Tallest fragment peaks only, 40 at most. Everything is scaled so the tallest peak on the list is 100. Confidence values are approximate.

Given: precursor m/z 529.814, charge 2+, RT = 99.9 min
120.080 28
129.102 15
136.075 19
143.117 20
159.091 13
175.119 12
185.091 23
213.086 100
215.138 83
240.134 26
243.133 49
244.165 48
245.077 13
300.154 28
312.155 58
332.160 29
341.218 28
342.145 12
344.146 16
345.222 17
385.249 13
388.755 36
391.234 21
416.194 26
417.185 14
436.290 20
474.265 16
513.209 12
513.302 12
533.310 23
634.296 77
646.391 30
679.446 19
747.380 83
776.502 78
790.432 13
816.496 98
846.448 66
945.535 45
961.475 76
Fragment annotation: {"244.165": "y2", "391.234": "y3", "533.310": "y5", "646.391": "y6", "816.496": "y8", "945.535": "y9", "243.133": "b2", "300.154": "b3", "129.102": "y1-H2O", "215.138": "a2", "120.080": "imm(F)"}
Peptide matches:
1. IEGLLAAFPK, probability 0.99
Elemental formula: C51H83N11O13
Monoisotopic mass: 1057.6172 Da
Intensity explained: 33%
Bond coverage: 7 of 9
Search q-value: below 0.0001
Protein match: Coatomer subunit delta (ARCN1, P48444)
Location: 29-38
Stretches of unproven order: P9-K10

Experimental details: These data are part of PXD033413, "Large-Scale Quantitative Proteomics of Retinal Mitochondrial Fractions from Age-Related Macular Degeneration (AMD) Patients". The sample is from Homo sapiens. Experimental condition: material: retinal pigment epithelium, organelle-enriched fraction; clinical group: early AMD (Minnesota Grading System stage 2). The proteins underwent trypsin digestion. Instrument for these spectra: Orbitrap Fusion Lumos.